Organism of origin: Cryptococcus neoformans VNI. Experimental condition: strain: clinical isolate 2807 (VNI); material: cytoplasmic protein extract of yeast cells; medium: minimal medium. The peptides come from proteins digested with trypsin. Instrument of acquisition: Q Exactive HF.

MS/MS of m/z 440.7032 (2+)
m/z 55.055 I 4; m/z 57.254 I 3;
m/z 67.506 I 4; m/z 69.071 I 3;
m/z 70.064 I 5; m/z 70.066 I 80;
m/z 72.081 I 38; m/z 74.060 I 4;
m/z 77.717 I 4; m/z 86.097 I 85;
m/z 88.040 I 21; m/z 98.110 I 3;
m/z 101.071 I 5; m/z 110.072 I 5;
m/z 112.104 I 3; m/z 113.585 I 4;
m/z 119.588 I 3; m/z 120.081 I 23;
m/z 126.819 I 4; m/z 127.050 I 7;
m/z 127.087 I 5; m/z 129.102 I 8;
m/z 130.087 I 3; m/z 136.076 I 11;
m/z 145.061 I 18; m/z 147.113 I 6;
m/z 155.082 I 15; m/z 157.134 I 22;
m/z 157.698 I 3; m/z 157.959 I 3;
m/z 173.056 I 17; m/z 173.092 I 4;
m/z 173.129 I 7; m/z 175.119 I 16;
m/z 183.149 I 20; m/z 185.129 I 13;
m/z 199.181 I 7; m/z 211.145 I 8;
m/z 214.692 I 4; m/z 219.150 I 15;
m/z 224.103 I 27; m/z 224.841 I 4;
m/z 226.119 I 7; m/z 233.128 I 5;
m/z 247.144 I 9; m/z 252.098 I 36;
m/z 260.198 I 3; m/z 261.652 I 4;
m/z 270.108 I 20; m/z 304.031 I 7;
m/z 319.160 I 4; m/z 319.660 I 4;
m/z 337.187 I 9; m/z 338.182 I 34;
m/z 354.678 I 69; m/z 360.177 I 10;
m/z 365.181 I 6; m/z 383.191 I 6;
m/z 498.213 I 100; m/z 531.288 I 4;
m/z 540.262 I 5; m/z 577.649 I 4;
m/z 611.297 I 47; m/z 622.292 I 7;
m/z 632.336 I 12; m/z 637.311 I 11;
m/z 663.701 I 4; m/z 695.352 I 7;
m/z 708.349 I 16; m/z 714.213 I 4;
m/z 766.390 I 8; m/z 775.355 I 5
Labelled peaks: 175.119 = y1 +R; 338.182 = y2 +Y; 498.213 = y3 +C(cam); 611.297 = y4 +L; 708.349 = y5 +P; 354.678 = y5 2+; 173.056 = b2 +DG; 270.108 = b3 +P; 383.191 = b4 +L; 252.098 = b3-H2O; 365.181 = b4-H2O; 88.040 = a1; 145.061 = a2; 127.087 = internal-GP-CO; 155.082 = internal-GP; 183.149 = internal-PL-CO; 211.145 = internal-PL; 70.066 = immonium P; 86.097 = immonium L/I; 136.076 = immonium Y
Candidate sequences:
1. DGPLC(cam)YR (99%)
Modified residues: carbamidomethylation on C5
Share of listed intensity explained: 62%
Cleavages seen: 5 of 6
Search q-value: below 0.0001
Source protein: Carboxypeptidase (CNAG_06640, J9VW70)
Protein positions: 370-376
Protein's organism: Cryptococcus neoformans
Precursor neutral mass: 879.392 Da
Stretches of unproven order: D1-G2